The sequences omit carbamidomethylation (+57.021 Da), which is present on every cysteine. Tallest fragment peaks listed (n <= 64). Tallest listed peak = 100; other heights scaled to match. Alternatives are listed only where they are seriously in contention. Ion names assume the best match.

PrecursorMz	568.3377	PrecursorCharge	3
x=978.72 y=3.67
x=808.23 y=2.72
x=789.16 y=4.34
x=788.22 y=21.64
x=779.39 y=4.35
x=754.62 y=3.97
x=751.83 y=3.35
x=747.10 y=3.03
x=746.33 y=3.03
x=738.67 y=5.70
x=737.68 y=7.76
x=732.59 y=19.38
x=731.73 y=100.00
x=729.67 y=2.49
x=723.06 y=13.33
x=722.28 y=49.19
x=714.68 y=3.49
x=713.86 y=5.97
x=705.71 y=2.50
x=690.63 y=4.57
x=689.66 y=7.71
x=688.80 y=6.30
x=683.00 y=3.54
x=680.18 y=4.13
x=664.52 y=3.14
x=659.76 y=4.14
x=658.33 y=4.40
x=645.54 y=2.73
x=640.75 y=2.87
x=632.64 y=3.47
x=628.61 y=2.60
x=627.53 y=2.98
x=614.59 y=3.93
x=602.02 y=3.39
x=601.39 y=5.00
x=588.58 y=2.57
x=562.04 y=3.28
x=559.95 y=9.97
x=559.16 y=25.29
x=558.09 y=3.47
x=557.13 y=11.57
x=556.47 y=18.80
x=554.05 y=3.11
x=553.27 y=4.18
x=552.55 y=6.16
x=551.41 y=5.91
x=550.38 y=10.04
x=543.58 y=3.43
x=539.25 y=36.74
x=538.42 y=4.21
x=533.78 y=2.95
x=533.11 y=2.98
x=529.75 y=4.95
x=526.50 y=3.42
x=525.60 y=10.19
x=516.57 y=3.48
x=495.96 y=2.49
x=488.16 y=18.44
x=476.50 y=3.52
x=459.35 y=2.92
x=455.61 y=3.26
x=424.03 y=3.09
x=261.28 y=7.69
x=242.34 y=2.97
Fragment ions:
261.28 → y2
488.16 → y12^3+
525.60 → y13^3+
683.00 → y11^2+
722.28 → b12^2+
731.73 → y12^2+
788.22 → y13^2+
Leading candidate: KLPHLQELVLRDNK
Certainty: 99%
Other contenders: none
PTMs: none; Molecular formula: C76H131N23O21; Calculated monoisotopic mass: 1701.9890 Da; Mass error: +1.3 ppm; Taxon: Mus musculus; Order not shown by the fragments: H4-D12, N13-K14

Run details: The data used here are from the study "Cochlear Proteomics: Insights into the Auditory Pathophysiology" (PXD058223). This sample is of Mus musculus origin. Sample details: strain: BALB/c; material: cochlea. Protease: trypsin. Tandem mass spectra were obtained on LTQ Orbitrap Velos by means of CID fragmentation. Low-resolution MS/MS; allow 0.5 m/z on fragment masses.